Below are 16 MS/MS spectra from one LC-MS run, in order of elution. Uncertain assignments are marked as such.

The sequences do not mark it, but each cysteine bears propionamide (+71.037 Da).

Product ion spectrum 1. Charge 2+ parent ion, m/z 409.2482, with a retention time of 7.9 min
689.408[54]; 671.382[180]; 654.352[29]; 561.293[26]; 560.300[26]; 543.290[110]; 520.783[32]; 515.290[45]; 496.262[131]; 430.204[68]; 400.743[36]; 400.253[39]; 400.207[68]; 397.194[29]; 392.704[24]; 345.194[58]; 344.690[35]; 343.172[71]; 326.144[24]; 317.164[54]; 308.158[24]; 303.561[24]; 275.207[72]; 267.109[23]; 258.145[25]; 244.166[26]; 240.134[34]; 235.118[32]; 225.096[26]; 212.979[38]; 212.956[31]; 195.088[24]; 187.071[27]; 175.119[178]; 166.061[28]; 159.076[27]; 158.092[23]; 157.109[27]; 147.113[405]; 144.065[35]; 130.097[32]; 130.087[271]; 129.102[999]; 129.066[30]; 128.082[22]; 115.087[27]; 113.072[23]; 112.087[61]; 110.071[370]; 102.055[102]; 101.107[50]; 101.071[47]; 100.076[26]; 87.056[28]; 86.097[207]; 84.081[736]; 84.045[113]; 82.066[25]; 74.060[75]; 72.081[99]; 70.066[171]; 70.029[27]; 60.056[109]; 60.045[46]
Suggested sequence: RADSLKK
Posterior probability: 0.30
Close rivals: none of these, probability 0.70
Precursor neutral mass: 816.482 Da
Peak annotations:
| m/z | ion |
|---|---|
| 60.045 | imm S |
| 84.081 | imm K-NH3 |
| 86.097 | imm L/I |
| 101.107 | imm K |
| 112.087 | imm R-NH3 |
| 129.102 | y1-H2O |
| 130.087 | y1-NH3 |
| 147.113 | y1 |
| 275.207 | y2 |
| 326.144 | b3-NH3 |
| 343.172 | b3 |
| 430.204 | b4 |
| 515.290 | a5 |
| 543.290 | b5 |
| 654.352 | b6-NH3 |
| 671.382 | b6 |

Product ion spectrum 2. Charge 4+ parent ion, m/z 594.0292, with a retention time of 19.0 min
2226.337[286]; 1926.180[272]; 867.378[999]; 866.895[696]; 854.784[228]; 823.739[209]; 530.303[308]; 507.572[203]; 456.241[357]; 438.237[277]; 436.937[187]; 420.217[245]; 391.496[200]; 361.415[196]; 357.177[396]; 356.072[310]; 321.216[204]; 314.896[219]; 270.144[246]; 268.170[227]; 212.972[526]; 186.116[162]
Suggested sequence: no reliable match
Precursor neutral mass: 2372.088 Da

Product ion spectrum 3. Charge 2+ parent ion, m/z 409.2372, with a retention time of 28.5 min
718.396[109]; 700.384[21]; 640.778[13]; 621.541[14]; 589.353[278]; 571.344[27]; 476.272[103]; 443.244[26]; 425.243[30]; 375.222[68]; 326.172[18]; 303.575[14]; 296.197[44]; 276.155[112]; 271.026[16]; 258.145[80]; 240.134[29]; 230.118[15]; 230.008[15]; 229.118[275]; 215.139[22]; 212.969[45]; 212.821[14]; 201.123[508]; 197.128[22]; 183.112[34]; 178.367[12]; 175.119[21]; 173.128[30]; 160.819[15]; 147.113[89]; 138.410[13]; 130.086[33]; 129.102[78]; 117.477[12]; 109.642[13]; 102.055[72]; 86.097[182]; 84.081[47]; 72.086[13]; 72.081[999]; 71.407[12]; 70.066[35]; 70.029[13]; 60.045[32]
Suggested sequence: VELTVEK
Posterior probability: 0.80
Close rivals: VEITVEK, probability 0.15
Precursor neutral mass: 816.460 Da
Peak annotations (best match):
| m/z | ion |
|---|---|
| 72.081 | imm V |
| 84.081 | imm K-NH3 |
| 86.097 | imm L/I |
| 102.055 | imm E |
| 129.102 | y1-H2O |
| 130.086 | y1-NH3 |
| 147.113 | y1 |
| 197.128 | internal LT-H2O |
| 201.123 | a2 |
| 215.139 | internal LT |
| 229.118 | b2 |
| 258.145 | y2-H2O |
| 276.155 | y2 |
| 375.222 | y3 |
| 425.243 | b4-H2O |
| 443.244 | b4 |
| 476.272 | y4 |
| 571.344 | y5-H2O |
| 589.353 | y5 |
| 700.384 | y6-H2O |
| 718.396 | y6 |

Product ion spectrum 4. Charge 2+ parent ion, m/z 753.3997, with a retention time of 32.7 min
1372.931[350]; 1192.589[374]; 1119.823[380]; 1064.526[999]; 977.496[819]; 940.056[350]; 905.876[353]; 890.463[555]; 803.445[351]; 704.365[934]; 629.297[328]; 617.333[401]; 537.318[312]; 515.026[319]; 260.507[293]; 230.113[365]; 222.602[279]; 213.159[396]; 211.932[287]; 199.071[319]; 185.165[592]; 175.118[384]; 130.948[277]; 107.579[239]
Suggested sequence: no reliable match
Precursor neutral mass: 1504.785 Da

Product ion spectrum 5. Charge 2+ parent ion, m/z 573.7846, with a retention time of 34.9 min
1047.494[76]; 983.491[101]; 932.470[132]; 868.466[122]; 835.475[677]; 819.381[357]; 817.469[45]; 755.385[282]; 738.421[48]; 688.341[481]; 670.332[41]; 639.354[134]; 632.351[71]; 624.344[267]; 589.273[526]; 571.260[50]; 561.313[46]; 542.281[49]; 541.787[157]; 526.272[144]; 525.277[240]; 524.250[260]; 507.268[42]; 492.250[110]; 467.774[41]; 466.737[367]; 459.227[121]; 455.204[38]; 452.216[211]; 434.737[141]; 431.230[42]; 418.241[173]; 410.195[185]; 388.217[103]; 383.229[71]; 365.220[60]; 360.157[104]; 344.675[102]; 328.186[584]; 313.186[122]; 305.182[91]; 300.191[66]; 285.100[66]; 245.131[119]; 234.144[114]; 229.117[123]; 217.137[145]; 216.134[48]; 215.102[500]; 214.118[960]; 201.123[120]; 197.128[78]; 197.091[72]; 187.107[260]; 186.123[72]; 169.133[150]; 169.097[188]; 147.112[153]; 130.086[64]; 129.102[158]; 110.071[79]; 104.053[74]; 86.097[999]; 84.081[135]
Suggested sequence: not identified
Precursor neutral mass: 1145.555 Da
Several fragments fit a peptide of similar m/z: VNVPVIGGHAGK (2+, m/z 574.33): y1 147.112, b2 214.118, b3 313.186, y6 526.272, y7 639.354, y8 738.421, y9 835.475

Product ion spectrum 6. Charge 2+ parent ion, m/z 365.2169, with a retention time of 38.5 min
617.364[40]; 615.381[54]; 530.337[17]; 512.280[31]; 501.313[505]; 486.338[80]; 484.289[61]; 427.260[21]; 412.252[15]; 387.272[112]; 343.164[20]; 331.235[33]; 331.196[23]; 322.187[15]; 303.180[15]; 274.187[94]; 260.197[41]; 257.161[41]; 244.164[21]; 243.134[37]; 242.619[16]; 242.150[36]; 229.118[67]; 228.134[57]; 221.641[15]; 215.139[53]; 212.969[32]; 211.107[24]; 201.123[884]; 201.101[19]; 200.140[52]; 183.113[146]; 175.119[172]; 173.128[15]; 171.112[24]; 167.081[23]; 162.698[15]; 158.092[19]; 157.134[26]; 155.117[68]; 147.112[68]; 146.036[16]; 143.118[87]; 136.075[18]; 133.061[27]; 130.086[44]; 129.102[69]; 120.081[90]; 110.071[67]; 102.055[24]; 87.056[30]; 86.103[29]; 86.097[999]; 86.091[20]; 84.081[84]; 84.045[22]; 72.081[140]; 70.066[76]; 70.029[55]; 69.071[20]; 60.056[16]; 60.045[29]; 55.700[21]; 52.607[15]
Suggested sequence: VAGDLVR
Posterior probability: 0.55
Close rivals: none of these, probability 0.45
Precursor neutral mass: 728.419 Da
Peak annotations:
| m/z | ion |
|---|---|
| 72.081 | imm V |
| 86.097 | imm L/I |
| 143.118 | a2 |
| 158.092 | y1-NH3 |
| 171.112 | b2 |
| 175.119 | y1 |
| 200.140 | a3 |
| 228.134 | b3 |
| 257.161 | y2-NH3 |
| 274.187 | y2 |
| 343.164 | b4 |
| 387.272 | y3 |
| 484.289 | y4-H2O |

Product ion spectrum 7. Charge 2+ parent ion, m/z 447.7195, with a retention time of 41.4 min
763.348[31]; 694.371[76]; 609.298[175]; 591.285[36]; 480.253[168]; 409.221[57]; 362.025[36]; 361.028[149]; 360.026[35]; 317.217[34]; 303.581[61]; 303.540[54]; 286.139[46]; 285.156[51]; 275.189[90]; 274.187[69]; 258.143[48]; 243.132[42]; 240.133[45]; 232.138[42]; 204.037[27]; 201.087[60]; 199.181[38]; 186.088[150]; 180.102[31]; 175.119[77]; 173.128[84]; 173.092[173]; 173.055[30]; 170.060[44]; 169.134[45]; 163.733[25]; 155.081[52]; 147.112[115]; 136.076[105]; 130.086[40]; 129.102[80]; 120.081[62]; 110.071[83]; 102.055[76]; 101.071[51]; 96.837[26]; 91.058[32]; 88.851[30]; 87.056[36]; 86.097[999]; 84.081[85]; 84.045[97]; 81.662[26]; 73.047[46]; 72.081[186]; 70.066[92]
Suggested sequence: DGLEASFR
Posterior probability: 0.75
Close rivals: none of these, probability 0.25
Precursor neutral mass: 893.424 Da
Peak annotations:
| m/z | ion |
|---|---|
| 84.045 | imm E-H2O |
| 86.097 | imm L/I |
| 102.055 | imm E |
| 120.081 | imm F |
| 173.055 | b2 |
| 175.119 | y1 |
| 258.143 | a3 |
| 286.139 | b3 |
| 409.221 | y3 |
| 480.253 | y4 |
| 591.285 | y5-H2O |
| 609.298 | y5 |

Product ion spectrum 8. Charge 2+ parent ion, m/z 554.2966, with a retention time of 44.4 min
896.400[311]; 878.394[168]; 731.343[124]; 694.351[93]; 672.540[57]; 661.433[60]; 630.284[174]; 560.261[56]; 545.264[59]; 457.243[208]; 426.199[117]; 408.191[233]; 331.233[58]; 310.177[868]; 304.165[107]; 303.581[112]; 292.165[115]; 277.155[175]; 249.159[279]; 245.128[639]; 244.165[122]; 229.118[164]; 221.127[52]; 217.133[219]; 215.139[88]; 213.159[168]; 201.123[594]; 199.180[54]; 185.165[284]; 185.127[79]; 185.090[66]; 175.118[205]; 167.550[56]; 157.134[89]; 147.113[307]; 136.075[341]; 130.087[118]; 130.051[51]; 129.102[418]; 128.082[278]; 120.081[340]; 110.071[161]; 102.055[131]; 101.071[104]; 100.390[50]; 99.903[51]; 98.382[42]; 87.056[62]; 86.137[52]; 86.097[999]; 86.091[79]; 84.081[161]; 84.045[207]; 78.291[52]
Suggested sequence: unidentified
Precursor neutral mass: 1106.579 Da

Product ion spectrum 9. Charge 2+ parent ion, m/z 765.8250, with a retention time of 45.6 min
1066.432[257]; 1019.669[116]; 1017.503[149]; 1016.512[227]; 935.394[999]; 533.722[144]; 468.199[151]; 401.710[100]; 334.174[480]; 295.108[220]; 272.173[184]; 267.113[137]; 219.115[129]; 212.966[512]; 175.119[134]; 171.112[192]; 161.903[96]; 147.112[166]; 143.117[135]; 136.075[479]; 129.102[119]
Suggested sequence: AVYMMPTEGDDSSK
Posterior probability: 0.90
Backbone bonds with an ion: 5 of 13; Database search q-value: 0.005; Precursor neutral mass: 1529.635 Da
Peak annotations:
| m/z | ion |
|---|---|
| 129.102 | y1-H2O |
| 136.075 | imm Y |
| 143.117 | a2 |
| 147.112 | y1 |
| 171.112 | b2 |
| 267.113 | internal YM-CO |
| 295.108 | internal YM |
| 334.174 | b3 |
| 468.199 | y9 2+ |
| 533.722 | y10 2+ |
| 935.394 | y9 |
| 1066.432 | y10 |

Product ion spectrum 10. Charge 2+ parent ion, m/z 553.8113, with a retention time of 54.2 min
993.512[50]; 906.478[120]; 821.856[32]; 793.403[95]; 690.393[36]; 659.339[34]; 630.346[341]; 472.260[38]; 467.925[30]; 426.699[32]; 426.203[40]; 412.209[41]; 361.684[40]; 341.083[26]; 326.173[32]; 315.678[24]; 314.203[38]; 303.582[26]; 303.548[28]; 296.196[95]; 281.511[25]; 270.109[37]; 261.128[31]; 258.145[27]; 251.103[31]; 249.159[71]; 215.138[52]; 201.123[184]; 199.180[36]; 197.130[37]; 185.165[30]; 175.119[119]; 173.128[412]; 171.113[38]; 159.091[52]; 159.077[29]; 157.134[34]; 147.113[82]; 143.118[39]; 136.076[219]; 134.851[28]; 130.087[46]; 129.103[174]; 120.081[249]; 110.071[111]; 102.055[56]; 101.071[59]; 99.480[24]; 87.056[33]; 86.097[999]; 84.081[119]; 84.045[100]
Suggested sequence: LSLYPGDTIK
Posterior probability: 0.50
Close rivals: none of these, probability 0.50
Precursor neutral mass: 1105.608 Da
Peak annotations:
| m/z | ion |
|---|---|
| 84.081 | imm K-NH3 |
| 86.097 | imm L/I |
| 129.103 | y1-H2O |
| 130.087 | y1-NH3 |
| 136.076 | imm Y |
| 147.113 | y1 |
| 173.128 | a2 |
| 197.130 | internal TI-H2O |
| 201.123 | b2 |
| 215.138 | internal TI |
| 258.145 | y5-H2O 2+ |
| 270.109 | internal PGD |
| 296.196 | b3-H2O |
| 314.203 | b3 |
| 315.678 | y6 2+ |
| 630.346 | y6 |
| 793.403 | y7 |
| 906.478 | y8 |
| 993.512 | y9 |

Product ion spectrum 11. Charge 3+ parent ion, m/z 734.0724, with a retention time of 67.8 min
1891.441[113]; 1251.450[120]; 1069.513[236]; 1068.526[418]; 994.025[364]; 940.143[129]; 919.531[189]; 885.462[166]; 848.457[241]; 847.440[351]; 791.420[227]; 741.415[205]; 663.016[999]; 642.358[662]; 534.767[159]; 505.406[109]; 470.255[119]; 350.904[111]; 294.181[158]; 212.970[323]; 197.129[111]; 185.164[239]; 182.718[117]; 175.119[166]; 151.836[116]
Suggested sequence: no peptide assigned
Precursor neutral mass: 2199.195 Da

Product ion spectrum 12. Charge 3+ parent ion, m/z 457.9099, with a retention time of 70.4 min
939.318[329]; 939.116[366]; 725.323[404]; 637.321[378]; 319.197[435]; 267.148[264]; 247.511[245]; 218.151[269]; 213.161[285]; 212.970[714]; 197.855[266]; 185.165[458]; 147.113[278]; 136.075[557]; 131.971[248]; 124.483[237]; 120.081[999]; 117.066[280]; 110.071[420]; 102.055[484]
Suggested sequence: unidentified
Precursor neutral mass: 1370.708 Da

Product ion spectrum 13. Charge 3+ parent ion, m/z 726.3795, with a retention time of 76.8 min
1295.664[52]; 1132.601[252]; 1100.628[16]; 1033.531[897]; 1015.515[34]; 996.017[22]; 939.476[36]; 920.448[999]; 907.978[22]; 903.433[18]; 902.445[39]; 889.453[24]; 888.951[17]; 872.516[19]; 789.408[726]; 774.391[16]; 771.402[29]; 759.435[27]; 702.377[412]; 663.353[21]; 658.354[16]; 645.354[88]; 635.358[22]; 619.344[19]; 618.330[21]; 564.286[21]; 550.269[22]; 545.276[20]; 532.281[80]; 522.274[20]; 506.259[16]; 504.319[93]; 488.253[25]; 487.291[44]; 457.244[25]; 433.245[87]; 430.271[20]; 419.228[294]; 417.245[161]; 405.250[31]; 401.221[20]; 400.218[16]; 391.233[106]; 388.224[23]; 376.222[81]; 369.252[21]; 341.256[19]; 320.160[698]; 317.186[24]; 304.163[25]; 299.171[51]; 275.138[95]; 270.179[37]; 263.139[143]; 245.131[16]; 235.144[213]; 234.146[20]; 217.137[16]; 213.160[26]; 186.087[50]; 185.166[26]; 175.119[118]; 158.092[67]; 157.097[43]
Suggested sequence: no reliable match
Precursor neutral mass: 2176.117 Da
Several fragments fit a peptide of similar m/z: GVYVLMSGLDLER (2+, m/z 726.38): b2 157.097, y1 175.119, y2 304.163, b3 320.160, y3 417.245, b4 419.228, y5 645.354, b6 663.353, y6 702.377, y7 789.408, y8 920.448, y9 1033.531, y10 1132.601, y11 1295.664

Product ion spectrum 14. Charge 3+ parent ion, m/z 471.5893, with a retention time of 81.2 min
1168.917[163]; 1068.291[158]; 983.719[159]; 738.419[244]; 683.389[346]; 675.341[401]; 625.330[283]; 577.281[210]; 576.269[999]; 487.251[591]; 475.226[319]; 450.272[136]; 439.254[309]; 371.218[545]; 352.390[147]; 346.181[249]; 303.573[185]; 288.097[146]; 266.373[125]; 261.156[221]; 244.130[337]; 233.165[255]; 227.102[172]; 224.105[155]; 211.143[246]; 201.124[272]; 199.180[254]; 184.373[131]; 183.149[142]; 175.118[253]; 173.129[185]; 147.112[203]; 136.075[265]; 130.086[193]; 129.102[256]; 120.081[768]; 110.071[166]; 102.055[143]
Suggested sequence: not identified
Precursor neutral mass: 1411.746 Da

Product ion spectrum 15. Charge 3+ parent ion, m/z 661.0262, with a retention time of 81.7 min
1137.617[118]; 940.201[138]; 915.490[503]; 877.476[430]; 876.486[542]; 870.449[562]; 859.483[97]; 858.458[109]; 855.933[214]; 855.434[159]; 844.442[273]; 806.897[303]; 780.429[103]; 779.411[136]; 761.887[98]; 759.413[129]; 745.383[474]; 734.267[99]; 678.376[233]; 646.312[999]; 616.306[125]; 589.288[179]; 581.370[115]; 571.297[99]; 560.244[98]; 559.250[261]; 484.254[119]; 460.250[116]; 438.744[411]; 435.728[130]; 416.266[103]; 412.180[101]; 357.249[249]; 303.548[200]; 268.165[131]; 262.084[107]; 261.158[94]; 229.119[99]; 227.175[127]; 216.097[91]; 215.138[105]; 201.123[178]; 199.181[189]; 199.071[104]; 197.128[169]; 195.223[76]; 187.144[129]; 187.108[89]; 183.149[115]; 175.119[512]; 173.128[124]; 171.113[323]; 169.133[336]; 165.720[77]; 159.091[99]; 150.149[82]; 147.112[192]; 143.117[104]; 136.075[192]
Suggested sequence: FPLPTWQPVAVVGEGLDR
Posterior probability: 0.90
Backbone bonds with an ion: 8 of 17; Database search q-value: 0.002; Precursor neutral mass: 1980.057 Da
Peak annotations:
| m/z | ion |
|---|---|
| 159.091 | imm W |
| 175.119 | y1 |
| 268.165 | internal PVA |
| 460.250 | y4 |
| 589.288 | y5 |
| 646.312 | y6 |
| 745.383 | y7 |
| 844.442 | y8 |
| 870.449 | b7 |
| 915.490 | y9 |
| 1137.617 | b10 |

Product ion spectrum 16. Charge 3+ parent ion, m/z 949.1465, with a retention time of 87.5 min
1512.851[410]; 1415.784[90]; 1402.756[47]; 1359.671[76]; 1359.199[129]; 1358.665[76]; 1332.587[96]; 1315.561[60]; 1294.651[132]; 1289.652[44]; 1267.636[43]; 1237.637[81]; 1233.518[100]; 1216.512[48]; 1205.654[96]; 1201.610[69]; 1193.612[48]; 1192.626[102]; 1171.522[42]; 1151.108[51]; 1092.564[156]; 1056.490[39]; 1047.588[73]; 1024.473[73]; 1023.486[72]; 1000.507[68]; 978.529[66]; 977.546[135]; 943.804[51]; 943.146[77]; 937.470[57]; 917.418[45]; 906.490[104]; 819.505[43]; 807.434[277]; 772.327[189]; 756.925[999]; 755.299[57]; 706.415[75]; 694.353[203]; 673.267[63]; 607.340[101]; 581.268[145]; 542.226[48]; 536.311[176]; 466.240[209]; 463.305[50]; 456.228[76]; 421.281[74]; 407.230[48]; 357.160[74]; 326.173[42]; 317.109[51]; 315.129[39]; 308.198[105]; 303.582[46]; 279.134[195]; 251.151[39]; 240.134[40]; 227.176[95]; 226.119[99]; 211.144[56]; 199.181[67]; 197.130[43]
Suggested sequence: SNDPQMVAENFVPPLLDAVLIDYQR at M+1
Posterior probability: 0.90
Backbone bonds with an ion: 15 of 24; Precursor neutral mass: 2844.418 Da (M+1 peak)
Peak annotations:
| m/z | ion |
|---|---|
| 197.130 | internal VP |
| 199.181 | internal LL-CO |
| 211.144 | internal PL |
| 226.119 | internal PQ |
| 227.176 | internal LL |
| 308.198 | internal PPL |
| 315.129 | internal AEN |
| 317.109 | b3 |
| 357.160 | internal PQM |
| 421.281 | internal PPLL |
| 456.228 | internal PQMV |
| 466.240 | y3 |
| 536.311 | internal PPLLD |
| 542.226 | b5 |
| 581.268 | y4 |
| 673.267 | b6 |
| 694.353 | y5 |
| 755.299 | b7-NH3 |
| 756.925 | y13 2+ |
| 772.327 | b7 |
| 807.434 | y6 |
| 906.490 | y7 |
| 943.146 | parent-NH3 3+ |
| 977.546 | y8 |
| 1092.564 | y9 |
| 1205.654 | y10 |
| 1216.512 | b11-NH3 |
| 1233.518 | b11 |
| 1315.561 | b12-NH3 |
| 1332.587 | b12 |
| 1415.784 | y12 |
| 1512.851 | y13 |

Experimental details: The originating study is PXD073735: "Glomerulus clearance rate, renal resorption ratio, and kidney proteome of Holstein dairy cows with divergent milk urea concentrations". Origin (species): Bos taurus. Proteins were cut into peptides with trypsin. Data acquired on Q Exactive HF.